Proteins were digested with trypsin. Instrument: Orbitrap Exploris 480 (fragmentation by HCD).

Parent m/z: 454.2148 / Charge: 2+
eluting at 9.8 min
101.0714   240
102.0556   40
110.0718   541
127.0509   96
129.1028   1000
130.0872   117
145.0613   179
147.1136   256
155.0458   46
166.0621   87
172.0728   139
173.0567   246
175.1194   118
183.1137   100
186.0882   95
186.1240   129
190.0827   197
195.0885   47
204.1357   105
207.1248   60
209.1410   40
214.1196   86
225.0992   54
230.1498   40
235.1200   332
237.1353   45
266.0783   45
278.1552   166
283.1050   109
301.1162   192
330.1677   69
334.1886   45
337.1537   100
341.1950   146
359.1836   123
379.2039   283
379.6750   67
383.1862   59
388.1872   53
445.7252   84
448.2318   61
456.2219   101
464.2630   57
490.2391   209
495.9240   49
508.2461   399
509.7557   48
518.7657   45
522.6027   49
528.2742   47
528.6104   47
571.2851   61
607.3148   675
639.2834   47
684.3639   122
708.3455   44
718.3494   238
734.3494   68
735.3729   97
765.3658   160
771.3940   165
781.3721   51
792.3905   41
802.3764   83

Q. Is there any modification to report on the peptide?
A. No modifications to list.

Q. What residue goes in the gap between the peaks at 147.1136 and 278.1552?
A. The interval measures 131.0416 and matches methionine (M), residue mass 131.0405.

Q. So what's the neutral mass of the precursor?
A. That works out to 906.415 Da: (m/z − 1.00728) × 2.

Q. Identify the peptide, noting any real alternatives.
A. DGQVETMK
Est. probability: 0.99
Could also be: none found

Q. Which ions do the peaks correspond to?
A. 101.0714 is Imm-Q, 102.0556 is Imm-E, 129.1028 is y(1)-H2O+, 130.0872 is y(1)-NH3+, 145.0613 is a(2)+, 147.1136 is y(1)+, 155.0458 is b(2)-H2O+, 173.0567 is b(2)+, 278.1552 is y(2)+, 283.1050 is b(3)-H2O+, 301.1162 is b(3)+, 330.1677 is int(VET), 359.1836 is y(6)-H2O++, 379.2039 is y(3)+, 388.1872 is y(7)-NH3++, 490.2391 is y(4)-H2O+, 508.2461 is y(4)+, 607.3148 is y(5)+, 718.3494 is y(6)-NH3+, 735.3729 is y(6)+, 792.3905 is y(7)+